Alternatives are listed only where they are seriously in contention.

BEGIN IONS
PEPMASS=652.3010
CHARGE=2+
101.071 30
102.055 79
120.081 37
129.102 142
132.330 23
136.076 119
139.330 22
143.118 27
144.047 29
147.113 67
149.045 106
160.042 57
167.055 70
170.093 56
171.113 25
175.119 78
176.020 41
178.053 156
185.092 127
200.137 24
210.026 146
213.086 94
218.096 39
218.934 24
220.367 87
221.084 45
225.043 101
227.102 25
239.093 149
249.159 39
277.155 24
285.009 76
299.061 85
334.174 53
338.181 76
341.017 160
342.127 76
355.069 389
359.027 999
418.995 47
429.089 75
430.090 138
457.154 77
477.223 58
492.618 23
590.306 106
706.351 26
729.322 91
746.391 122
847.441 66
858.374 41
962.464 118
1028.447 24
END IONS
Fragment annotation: 175.12: y1; 477.22: y4; 590.31: y5; 746.39: y7; 847.44: y8; 962.46: y9; 213.09: b2; 342.13: b3; 457.15: b4; 185.09: a2; 102.06: imm. E
Likeliest peptide: DPEDTGVLAAC[Carbamidomethyl]R (99%)
Modified residues: carbamidomethylation on C11
Error: +0.0 ppm
Share of listed intensity explained: 20%
Cleavages seen: 7 of 11
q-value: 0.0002
Neutral mass: 1302.587 Da

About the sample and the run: The peptides come from proteins digested with trypsin. Acquisition instrument: Orbitrap Fusion. Processing: isotope clusters collapsed and converted to charge 1; other peaks left as measured.